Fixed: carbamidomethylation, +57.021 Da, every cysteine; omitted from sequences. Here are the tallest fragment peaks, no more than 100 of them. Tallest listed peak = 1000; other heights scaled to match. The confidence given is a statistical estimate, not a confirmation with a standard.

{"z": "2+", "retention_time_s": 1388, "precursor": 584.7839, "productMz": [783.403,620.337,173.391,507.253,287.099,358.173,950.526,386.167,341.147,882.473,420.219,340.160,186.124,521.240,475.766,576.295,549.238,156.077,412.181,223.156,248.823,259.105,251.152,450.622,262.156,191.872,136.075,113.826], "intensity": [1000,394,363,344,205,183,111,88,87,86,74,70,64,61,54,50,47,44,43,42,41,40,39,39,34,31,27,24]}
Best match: GDNVYISASSR (prob. 99%)
Modifications: none
Precursor error: +1.1 ppm
Bonds covered: 6 of 10
Source protein: Prolyl tripeptidyl peptidase (ptpA2, A0A0D8FVB9)
Species: Ferrimicrobium acidiphilum
Precursor neutral mass: 1167.553 Da
Order taken from the database: G1-N3, A8-S9, S10-R11
Fragment assignments: 262.156 [y_2] | 420.219 [y_4] | 507.253 [y_5] | 620.337 [y_6] | 783.403 [y_7] | 882.473 [y_8] | 287.099 [b_3] | 386.167 [b_4] | 549.238 [b_5] | 259.105 [a_3] | 358.173 [a_4] | 521.240 [a_5] | 136.075 [imm Y]

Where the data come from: This one is from Ferrimicrobium acidiphilum DSM 19497. Experimental condition: run type: fraction series; strain: DSM 19497; material: cells; fraction: basic reverse phase fraction 04. The proteins were cleaved with trypsin. The fragmentation method was HCD, and the measurements were made on Orbitrap Fusion.